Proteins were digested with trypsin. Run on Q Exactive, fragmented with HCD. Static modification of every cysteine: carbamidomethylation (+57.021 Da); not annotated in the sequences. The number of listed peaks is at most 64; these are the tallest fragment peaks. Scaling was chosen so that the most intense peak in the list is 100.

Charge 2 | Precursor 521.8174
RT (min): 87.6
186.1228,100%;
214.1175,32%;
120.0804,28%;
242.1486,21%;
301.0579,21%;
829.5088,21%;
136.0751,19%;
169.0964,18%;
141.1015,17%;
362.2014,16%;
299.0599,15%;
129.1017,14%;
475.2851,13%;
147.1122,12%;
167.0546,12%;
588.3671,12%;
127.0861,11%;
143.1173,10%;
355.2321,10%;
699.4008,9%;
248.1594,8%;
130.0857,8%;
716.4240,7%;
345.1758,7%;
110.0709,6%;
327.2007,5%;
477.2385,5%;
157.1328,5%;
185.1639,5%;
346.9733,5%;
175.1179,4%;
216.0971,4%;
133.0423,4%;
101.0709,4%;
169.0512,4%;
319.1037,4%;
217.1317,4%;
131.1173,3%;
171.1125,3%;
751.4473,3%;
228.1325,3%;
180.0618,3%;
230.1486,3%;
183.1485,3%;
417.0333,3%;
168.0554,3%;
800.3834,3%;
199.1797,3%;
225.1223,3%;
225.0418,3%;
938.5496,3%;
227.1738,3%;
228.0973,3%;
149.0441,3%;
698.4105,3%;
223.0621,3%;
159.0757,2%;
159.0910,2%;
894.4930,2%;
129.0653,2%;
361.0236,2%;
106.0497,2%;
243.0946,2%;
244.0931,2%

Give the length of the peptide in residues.
A total of 9 residues.

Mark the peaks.
  147.1122 y1
  248.1594 y2
  362.2014 y3
  475.2851 y4
  588.3671 y5
  716.4240 y6
  829.5088 y7
  214.1175 b2
  327.2007 b3
  129.1017 y1-H2O
  130.0857 y1-NH3
  230.1486 y2-H2O
  345.1758 y3-NH3
  698.4105 y6-H2O
  699.4008 y6-NH3
  186.1228 a2
  199.1797 IL-CO internal
  216.0971 NT internal
  227.1738 IL internal
  228.1325 LN internal
  242.1486 LQ internal
  355.2321 LQI internal
  101.0709 immonium Q

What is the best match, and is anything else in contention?
NVLQILNTK
Certainty: near certain, 99%

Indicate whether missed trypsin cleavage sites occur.
None were missed.

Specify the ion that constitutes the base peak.
The ion a2 accounts for m/z 186.1228: the first 2 residues (NV), charge 1+, minus CO.

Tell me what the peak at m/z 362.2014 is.
The peak at m/z 362.2014 is y3: the last 3 residues (NTK), charge 1+.

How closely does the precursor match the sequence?
By calculation the m/z is 521.8164, which means an error of +1.9 ppm.